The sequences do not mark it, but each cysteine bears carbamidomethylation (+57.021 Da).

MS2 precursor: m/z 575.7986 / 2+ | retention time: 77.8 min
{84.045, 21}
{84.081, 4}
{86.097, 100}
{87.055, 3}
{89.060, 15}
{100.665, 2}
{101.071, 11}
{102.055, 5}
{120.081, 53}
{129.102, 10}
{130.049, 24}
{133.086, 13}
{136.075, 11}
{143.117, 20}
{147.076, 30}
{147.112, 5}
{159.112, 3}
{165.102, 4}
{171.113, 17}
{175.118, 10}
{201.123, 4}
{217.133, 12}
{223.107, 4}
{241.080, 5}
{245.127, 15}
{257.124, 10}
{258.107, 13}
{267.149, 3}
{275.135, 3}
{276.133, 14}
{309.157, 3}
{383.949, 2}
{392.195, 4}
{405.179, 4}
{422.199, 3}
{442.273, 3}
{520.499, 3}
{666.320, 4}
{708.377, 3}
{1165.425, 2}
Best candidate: GLLSNPFFQQ (0.99)
Chemical formula: C54H79N13O15
Mass error: +0.7 ppm
Matched intensity: 77%
Cleavages seen: 5 of 9
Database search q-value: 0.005
Protein: Protein kinase domain-containing protein (PTTT1_LOCUS3039, A0A8J9WYT5)
Protein positions: 422-431
Measured neutral mass: 1149.583 Da
Residues the ladder does not order: G1-L2, L3-N5, P6-F7
Fragment matches: immonium Q-NH3 84.045 | immonium L/I 86.097 | immonium N 87.055 | immonium Q 101.071 | immonium F 120.081 | y1-NH3 130.049 | a2 143.117 | y1 147.076 | b2 171.113 | internal LS 201.123 | internal PF-CO 217.133 | internal PF 245.127 | y2-H2O 257.124 | y2-NH3 258.107 | y2 275.135 | internal FQ 276.133 | internal PFF 392.195 | y3-NH3 405.179 | y3 422.199 | y5 666.320

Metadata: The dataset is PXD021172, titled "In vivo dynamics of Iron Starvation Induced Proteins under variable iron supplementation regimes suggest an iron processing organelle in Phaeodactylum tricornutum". Species sampled: Phaeodactylum tricornutum. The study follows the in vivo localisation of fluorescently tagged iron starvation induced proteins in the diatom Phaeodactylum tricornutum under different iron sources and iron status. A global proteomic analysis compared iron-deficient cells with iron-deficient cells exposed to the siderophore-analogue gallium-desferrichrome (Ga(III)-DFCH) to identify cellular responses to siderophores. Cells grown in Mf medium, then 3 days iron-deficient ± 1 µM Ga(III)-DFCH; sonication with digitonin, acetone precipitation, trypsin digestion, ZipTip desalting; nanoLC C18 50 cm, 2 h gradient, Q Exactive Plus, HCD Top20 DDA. The sample: material: cells. Proteolysis: trypsin. Instrument: Q Exactive Plus.